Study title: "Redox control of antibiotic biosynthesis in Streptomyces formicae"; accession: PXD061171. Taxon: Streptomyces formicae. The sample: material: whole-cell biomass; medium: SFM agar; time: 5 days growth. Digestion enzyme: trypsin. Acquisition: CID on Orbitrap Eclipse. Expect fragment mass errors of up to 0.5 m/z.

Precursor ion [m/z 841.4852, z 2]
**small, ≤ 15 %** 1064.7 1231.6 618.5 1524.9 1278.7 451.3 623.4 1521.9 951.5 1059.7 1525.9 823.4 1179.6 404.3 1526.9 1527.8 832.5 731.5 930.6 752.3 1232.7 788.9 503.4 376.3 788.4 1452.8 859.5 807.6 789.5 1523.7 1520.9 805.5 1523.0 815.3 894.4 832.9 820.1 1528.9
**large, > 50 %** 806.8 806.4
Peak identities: 451.3 y1 +K(tmtpro), 623.4 y3 +GD, 752.3 y4 +E, 823.4 y5 +A, 951.5 y7 +GA, 1064.7 y8 +L, 1179.6 y9 +D, 1278.7 y10 +V, 404.3 b1 +(tmtpro)-V, 503.4 b2 +V, 618.5 b3 +D, 731.5 b4 +L, 788.4 b5 +G, 859.5 b6 +A, 930.6 b7 +A, 1059.7 b8 +E, 1231.6 b10 +GD, 805.5 y5-H2O, 806.4 y5-NH3, 376.3 a1, 832.5 precursor-H2O 2+, 1232.7 b10 13C
Match: (tmtpro)-VVDLGAAEGDK(tmtpro)
How sure: 99%
Alternatives: none found
Mods: a TMTpro tag on the N-terminus and a TMTpro tag on K11
Precursor mass error: +0.9 ppm
Bonds covered: 9 of 10
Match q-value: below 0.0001
Precursor neutral mass: 1680.956 Da